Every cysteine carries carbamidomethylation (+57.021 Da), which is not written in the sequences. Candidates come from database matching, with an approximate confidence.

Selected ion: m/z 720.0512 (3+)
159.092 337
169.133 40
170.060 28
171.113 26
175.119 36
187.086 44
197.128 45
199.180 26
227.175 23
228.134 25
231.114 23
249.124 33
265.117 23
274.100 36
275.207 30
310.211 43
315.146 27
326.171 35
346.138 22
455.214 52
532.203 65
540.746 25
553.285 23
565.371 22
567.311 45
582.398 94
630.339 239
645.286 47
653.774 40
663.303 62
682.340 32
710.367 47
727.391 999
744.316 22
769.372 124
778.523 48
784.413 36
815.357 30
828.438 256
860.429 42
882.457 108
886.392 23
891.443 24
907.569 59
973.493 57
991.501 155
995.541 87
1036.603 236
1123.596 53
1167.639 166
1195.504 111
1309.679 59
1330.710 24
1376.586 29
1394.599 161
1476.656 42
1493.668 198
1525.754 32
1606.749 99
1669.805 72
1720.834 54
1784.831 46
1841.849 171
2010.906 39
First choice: KIINLPVEEMYTPPMNIR (99%)
Formula: C97H160N24O27S2 | Matched intensity: 51% | Bond coverage: 9 of 17 | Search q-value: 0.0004 | Protein's organism: Nematostella vectensis | Precursor neutral mass: 2157.132 Da
Peak annotations:
159.092 337 unknown
169.133 40 b3-H2O 2+
170.060 28 unknown
171.113 26 unknown
175.119 36 y1
187.086 44 unknown
197.128 45 int PV
199.180 26 int II-CO
227.175 23 int II
228.134 25 int IN
231.114 23 unknown
249.124 33 unknown
265.117 23 int YT
274.100 36 unknown
275.207 30 unknown
310.211 43 int LPV
315.146 27 unknown
326.171 35 int PVE
346.138 22 unknown
455.214 52 int PVEE
532.203 65 unknown
540.746 25 unknown
553.285 23 unknown
565.371 22 b5-NH3
567.311 45 unknown
582.398 94 b5
630.339 239 y5
645.286 47 unknown
653.774 40 unknown
663.303 62 unknown
682.340 32 unknown
710.367 47 y6-NH3
727.391 999 y6
744.316 22 unknown
769.372 124 unknown
778.523 48 b7
784.413 36 unknown
815.357 30 unknown
828.438 256 y7
860.429 42 unknown
882.457 108 unknown
886.392 23 unknown
891.443 24 unknown
907.569 59 b8
973.493 57 y8-H2O
991.501 155 y8
995.541 87 unknown
1036.603 236 b9
1123.596 53 unknown
1167.639 166 b10
1195.504 111 unknown
1309.679 59 unknown
1330.710 24 b11
1376.586 29 unknown
1394.599 161 unknown
1476.656 42 unknown
1493.668 198 unknown
1525.754 32 unknown
1606.749 99 unknown
1669.805 72 unknown
1720.834 54 unknown
1784.831 46 unknown
1841.849 171 unknown
2010.906 39 unknown

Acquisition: Organism of origin: Nematostella vectensis. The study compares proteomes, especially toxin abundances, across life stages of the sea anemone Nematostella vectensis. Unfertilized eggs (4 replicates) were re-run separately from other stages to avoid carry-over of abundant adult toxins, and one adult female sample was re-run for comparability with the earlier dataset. Peptides were produced with trypsin as the protease. Which instrument? Q Exactive. These are deconvoluted peaks, so an ion of higher charge, the precursor included, can appear at its 1+ m/z.